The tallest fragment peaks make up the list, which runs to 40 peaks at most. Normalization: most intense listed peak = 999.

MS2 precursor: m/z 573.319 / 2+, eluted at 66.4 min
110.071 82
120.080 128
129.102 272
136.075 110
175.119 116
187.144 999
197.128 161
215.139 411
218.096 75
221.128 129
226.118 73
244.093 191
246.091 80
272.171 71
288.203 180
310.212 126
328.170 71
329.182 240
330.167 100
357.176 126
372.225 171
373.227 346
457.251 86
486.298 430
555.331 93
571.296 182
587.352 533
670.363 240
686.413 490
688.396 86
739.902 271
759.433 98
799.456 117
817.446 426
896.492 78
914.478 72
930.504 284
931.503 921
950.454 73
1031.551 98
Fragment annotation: 175.119 = y1 +R | 288.203 = y2 +L | 486.298 = y4 +PT | 587.352 = y5 +T | 686.413 = y6 +V | 931.503 = y8 +NM | 215.139 = b2 +TL | 329.182 = b3 +N | 372.225 = y3-NH3 | 799.456 = y7-H2O | 914.478 = y8-NH3 | 457.251 = y8-H2O++ | 197.128 = b2-H2O | 187.144 = a2 | 218.096 = NM-CO internal | 246.091 = NM internal
Match: TLNMVTPTLR [99%]
PTMs: none
Formula: C49H88N14O15S
Calculated mass: 1144.6274 Da
Residues the ladder does not order: T1-L2, P7-T8

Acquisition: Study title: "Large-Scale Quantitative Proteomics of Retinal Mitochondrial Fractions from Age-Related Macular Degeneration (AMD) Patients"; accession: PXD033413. This one is from Homo sapiens. Experimental condition: material: retinal pigment epithelium, organelle-enriched fraction; clinical group: no AMD (Minnesota Grading System stage 1). Proteolytic enzyme: trypsin. For these measurements the instrument was Orbitrap Fusion Lumos.